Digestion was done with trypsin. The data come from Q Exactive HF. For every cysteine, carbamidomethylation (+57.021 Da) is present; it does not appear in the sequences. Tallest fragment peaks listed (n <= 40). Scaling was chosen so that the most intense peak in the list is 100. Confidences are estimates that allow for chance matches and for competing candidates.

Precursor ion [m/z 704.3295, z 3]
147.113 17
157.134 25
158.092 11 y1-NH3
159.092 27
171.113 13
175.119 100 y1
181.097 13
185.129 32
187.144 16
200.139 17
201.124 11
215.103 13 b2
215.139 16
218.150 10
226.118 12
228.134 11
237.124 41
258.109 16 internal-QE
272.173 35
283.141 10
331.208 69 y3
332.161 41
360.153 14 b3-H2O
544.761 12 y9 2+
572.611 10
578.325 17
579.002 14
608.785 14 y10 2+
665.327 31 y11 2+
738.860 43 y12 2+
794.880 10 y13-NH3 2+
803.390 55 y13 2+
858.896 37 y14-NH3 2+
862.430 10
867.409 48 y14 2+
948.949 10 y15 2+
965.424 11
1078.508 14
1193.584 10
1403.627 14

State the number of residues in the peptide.
Number of residues: 17.

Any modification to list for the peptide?
Yes, it has acetylation on the N-terminus.

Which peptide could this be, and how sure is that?
(ac)-ATYQEFIQQNEDRDGVR [99%]